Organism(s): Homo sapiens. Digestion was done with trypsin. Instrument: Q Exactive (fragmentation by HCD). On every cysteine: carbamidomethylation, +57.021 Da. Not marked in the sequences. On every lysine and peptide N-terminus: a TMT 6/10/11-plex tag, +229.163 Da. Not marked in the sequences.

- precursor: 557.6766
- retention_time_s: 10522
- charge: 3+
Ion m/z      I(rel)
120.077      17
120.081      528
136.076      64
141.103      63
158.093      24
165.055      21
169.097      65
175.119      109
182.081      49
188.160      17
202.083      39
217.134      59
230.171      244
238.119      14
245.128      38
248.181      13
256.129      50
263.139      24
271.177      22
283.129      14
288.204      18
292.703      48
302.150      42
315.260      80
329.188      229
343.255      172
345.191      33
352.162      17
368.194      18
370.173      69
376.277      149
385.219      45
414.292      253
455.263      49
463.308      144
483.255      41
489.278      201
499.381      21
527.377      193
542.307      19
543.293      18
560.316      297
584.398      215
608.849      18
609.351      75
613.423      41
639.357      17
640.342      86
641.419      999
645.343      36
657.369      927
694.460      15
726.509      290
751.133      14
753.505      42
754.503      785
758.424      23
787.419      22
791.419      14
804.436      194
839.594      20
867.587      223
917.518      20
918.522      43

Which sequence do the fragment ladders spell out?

The uncharged mass of the precursor at m/z 557.6766 (3+) is 1670.008 Da.

y series, C-terminal residue first, counted from water plus a proton (19.018):
y1 175.119: +156.101 = R
y2 288.204: +113.085 = L/I
y4 489.278: +201.074 = maybe N + S; order not shown
y5 560.316: +71.038 = A
y6 657.369: +97.053 = P
y7 804.436: +147.067 = F
y8 917.518: +113.082 = L/I
Difference between MH+ and the last y ion: 753.50 = an unassigned stretch

b ions in order from the N-terminus, measured from a proton (1.007):
b1 343.255: +342.248 = L/I with the terminal +229.16
b2 414.292: +71.037 = A
b3 527.377: +113.085 = L/I
b4 584.398: +57.021 = G
b5 641.419: +57.021 = G
b6 754.503: +113.084 = L/I
b7 867.587: +113.084 = L/I

Reading, N- to C-terminus: LALGGLLFPA<201.074>LR (unresolved stretches are given as masses). L stands for leucine or isoleucine, which have the same mass.

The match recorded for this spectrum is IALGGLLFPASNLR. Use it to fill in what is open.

201.074: SN, 201.075 by calculation
The peptide's calculated mass is 1670.008 Da.

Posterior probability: 99%
Assignments:
641.419: b5
657.369: y6
754.503: b6
120.081: immonium F
560.316: y5
726.509: a6
414.292: b2
230.171: tag ion
329.188: y6++
867.587: b7
584.398: b4
489.278: y4
804.436: y7
527.377: b3
343.255: b1
175.119: y1
640.342: y6-NH3
315.260: a1
370.173: int PASN
169.097: int PA
141.103: int PA-CO
217.134: int FP-CO
256.129: int PAS
385.219: y3-NH3
483.255: int PASNL
613.423: a5
202.083: int SN
245.128: int FP
158.093: y1-NH3
271.177: y2-NH3
499.381: a3
917.518: y8
839.594: a7
542.307: y5-H2O
288.204: y2
543.293: y5-NH3
639.357: y6-H2O
238.119: int PAS-H2O